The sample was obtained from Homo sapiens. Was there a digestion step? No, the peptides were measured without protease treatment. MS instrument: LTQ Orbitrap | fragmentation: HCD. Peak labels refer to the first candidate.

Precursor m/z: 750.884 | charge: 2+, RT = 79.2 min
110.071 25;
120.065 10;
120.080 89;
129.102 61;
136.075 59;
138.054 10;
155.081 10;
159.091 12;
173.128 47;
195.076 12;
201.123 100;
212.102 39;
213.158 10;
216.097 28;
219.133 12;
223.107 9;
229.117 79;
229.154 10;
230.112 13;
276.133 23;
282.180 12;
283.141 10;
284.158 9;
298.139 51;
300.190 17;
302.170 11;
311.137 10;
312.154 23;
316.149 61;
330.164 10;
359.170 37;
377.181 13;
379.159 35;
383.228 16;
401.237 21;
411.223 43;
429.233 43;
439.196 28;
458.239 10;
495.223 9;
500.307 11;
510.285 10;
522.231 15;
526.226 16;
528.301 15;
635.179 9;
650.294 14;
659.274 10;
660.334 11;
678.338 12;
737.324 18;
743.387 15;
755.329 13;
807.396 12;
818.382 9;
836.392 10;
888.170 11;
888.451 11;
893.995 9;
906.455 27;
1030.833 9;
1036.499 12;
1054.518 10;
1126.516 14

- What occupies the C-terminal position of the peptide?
  T (threonine).

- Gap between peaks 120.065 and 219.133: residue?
  The match is valine (V): gap 99.068, residue mass 99.068.

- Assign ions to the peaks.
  [(120.065, "y_1+ +T"), (219.133, "y_2+ +V"), (229.117, "b_2+ +VE"), (316.149, "b_3+ +S"), (429.233, "b_4+ +L"), (528.301, "b_5+ +V"), (743.387, "b_7+ +SQ"), (906.455, "b_8+ +Y"), (302.170, "y_3-H2O+"), (1054.518, "y_9-H2O+"), (298.139, "b_3-H2O+"), (411.223, "b_4-H2O+"), (510.285, "b_5-H2O+"), (1036.499, "b_9-NH3+"), (201.123, "a_2+"), (401.237, "a_4+"), (500.307, "a_5+"), (212.102, "int. QT-H2O"), (213.158, "int. LV"), (216.097, "int. SQ"), (230.112, "int. QT"), (276.133, "int. FQ"), (282.180, "int. SLV-H2O"), (283.141, "int. YF-CO"), (300.190, "int. SLV"), (311.137, "int. YF"), (312.154, "int. ESL-H2O"), (330.164, "int. ESL"), (359.170, "int. FQT-H2O"), (377.181, "int. FQT"), (379.159, "int. SQY"), (439.196, "int. QYF"), (526.226, "int. SQYF"), (120.080, "imm F"), (136.075, "imm Y")]

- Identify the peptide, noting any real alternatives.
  {"VESLVSQYFQTVT": "99%"}